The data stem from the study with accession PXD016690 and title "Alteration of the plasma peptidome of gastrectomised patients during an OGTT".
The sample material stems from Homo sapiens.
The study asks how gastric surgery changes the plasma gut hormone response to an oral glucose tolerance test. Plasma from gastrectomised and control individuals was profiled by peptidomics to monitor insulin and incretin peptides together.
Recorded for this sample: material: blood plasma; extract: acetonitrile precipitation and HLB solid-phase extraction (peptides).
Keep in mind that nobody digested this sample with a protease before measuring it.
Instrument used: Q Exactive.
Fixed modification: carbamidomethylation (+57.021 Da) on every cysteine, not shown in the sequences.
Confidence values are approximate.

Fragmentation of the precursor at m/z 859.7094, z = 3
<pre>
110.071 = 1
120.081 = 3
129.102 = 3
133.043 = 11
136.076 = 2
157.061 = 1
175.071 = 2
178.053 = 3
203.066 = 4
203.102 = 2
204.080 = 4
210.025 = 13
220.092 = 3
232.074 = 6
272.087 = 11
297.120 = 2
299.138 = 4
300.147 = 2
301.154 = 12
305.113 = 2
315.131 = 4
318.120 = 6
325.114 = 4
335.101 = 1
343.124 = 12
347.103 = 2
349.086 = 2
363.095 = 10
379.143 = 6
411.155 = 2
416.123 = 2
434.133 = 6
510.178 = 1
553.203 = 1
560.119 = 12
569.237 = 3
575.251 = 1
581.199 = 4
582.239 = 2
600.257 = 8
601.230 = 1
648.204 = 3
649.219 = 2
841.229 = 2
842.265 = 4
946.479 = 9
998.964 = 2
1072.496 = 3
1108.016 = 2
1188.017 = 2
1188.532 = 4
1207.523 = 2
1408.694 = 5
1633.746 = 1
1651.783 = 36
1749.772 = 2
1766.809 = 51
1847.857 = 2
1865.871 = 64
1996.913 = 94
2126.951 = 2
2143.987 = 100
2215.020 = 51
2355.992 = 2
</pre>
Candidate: SDCAFMVDNEAIYDICRRNLD
Probability: 90%
Theoretical neutral mass: 2576.1094 Da
Mass error: -1.2 ppm
Intensity explained: 79%
Neutral mass: 2576.106 Da
Order not shown by the fragments: S1-D2, N9-E10, A11-D14, I15-D21
Annotated peaks:
- y17, 2143.987
- y16, 1996.913
- y15, 1865.871
- y18, 2215.020
- y14, 1766.809
- y13, 1651.783
- imm C(cam), 133.043
- b3, 363.095
- y7, 946.479
- b4, 434.133
- int. CAF, 379.143
- int. CA, 232.074
- y11, 1408.694
- int. CA-CO, 204.080
- b2, 203.066
- int. NEA, 315.131
- b5, 581.199
- imm F, 120.081
- y17++, 1072.496
- y17-NH3, 2126.951
- y18++, 1108.016
- y15-H2O, 1847.857
- y14-NH3, 1749.772
- b4-H2O, 416.123
- y16++, 998.964
- imm Y, 136.076
- int. DCA, 347.103
- int. NEA-H2O, 297.120
- a2, 175.071
- a5, 553.203
- a3, 335.101